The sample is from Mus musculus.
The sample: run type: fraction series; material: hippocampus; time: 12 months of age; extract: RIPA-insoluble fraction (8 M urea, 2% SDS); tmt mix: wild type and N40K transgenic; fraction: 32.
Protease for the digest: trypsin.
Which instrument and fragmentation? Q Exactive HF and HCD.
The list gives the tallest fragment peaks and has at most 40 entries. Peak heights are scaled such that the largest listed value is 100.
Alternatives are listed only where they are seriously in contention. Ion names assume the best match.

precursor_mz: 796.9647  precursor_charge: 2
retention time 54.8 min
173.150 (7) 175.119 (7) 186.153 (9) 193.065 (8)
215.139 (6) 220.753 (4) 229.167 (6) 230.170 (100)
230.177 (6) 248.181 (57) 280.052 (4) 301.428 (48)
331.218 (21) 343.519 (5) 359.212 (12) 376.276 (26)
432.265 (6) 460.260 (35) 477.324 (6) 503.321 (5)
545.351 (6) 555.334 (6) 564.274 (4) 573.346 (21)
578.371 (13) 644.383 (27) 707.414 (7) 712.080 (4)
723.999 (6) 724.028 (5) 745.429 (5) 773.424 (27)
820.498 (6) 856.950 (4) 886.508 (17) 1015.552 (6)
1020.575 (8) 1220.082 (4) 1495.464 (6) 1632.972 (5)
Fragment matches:
376.28: y_1
477.32: y_2
578.37: y_3
707.41: y_4
820.50: y_5
1020.58: y_7
359.21: b_1
460.26: b_2
573.35: b_3
644.38: b_4
773.42: b_5
886.51: b_6
1015.55: b_7
555.33: b_3-H2O
331.22: a_1
432.27: a_2
545.35: a_3
745.43: a_5
215.14: int TL
230.17: tag ion
Sequences that fit:
* [TMT6plex]-ETLAELETTK[TMT6plex] | 0.99
Molecular formula: C64[13C]8H123N13[15N]2O24
Monoisotopic mass: 1591.9074 Da
Share of listed intensity explained: 64%
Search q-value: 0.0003
Source protein: Forkhead-associated domain-containing protein 1 (Fhad1, A6PWD2)
Location: 850-859
Precursor neutral mass: 1591.915 Da
Order not fixed by the main ion series: none